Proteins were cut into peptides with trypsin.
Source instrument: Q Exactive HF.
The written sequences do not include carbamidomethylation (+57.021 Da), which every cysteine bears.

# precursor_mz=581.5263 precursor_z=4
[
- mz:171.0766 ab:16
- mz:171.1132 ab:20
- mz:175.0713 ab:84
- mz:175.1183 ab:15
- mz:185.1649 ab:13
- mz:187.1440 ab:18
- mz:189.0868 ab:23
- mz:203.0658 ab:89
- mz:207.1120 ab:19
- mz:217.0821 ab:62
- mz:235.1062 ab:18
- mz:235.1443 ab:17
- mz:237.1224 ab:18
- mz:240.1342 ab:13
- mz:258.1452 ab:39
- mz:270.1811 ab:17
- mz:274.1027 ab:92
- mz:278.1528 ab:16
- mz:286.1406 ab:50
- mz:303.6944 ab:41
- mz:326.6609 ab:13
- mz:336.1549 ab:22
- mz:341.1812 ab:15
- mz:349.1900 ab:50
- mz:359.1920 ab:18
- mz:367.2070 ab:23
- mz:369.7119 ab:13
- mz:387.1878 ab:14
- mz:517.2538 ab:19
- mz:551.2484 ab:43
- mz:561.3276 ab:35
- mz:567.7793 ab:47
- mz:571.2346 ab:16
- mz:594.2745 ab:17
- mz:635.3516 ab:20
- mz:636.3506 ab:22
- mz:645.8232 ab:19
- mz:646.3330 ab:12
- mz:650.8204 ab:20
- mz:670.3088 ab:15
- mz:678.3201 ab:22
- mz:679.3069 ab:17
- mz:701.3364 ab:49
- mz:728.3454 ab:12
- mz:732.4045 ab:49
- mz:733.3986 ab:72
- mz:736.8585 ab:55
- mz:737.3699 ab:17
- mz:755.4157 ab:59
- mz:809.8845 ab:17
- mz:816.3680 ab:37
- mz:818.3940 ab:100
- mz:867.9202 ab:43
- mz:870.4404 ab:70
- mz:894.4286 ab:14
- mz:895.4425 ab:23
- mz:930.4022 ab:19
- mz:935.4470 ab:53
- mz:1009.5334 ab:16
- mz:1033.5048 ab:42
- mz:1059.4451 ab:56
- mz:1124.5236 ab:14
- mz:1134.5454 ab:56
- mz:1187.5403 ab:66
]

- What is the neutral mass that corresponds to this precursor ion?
  Neutral mass = 4 × (m/z − 1.00728) = 2322.076 Da.

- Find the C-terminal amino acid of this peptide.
  The residue is lysine (K).

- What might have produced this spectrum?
  SDTDGLVYATIKENHQSDAMK
Posterior probability: 0.99
Not ruled out: none in contention

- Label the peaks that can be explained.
  * 818.3940 = y14²⁺
* 274.1027 = TDG internal
* 203.0658 = b2
* 175.0713 = a2
* 1187.5403 = y10
* 1059.4451 = y9
* 736.8585 = y13²⁺
* 349.1900 = y3
* 286.1406 = DGL internal
* 701.3364 = y12²⁺
* 867.9202 = y15²⁺
* 551.2484 = y5
* 816.3680 = y7
* 336.1549 = YAT internal
* 650.8204 = y11²⁺
* 930.4022 = y8
* 679.3069 = y6
* 809.8845 = y14-NH3²⁺
* 594.2745 = y10²⁺
* 270.1811 = GLV internal
* 571.2346 = b6-H2O
* 278.1528 = y2
* 670.3088 = b7-H2O
* 387.1878 = TDGL internal
* 728.3454 = y13-NH3²⁺

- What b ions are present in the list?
  b2.

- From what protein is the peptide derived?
  DUF4391 domain-containing protein (IGS65_002690, A0AAX1K4G0), residues 315 to 335.

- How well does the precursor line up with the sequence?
  Calculated m/z 581.5272 implies an error of -1.6 ppm.

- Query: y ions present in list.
  y2, y3, y5, y6, y7, y8, y9, y10, y11, y12, y13, y14 and y15.